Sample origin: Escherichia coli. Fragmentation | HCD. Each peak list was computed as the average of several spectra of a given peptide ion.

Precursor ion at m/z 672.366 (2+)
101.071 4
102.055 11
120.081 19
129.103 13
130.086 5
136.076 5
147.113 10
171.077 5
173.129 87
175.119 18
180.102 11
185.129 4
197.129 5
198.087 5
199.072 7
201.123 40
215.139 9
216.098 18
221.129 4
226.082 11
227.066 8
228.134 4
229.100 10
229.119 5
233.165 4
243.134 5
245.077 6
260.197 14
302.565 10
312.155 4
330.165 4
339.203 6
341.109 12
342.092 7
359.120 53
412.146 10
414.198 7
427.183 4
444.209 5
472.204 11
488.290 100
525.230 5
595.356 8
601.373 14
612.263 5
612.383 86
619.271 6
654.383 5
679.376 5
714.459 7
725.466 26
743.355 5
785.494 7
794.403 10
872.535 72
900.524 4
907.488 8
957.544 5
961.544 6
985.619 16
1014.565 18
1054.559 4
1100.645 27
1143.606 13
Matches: {"SLEGGDALIPMLK": 0.99}
Calculated mass: 1342.7166 Da
Matched intensity: 45%
Taxon: Escherichia coli
Residues whose order the peaks leave open: S1-L2, P10-M11
Labelled peaks: y1+ at 147.113; y2+ at 260.197; y4+ at 488.290; y5+ at 601.373; y6+ at 714.459; y7+ at 785.494; y8+ at 900.524; y9+ at 957.544; y10+ at 1014.565; y11+ at 1143.606; b2+ at 201.123; b3+ at 330.165; b5+ at 444.209; b8+ at 743.355; y1-H2O+ at 129.103; y1-NH3+ at 130.086; b3-H2O+ at 312.155; b7-H2O+ at 612.263; a2+ at 173.129; int. EGGD at 359.120; imm(E) at 102.055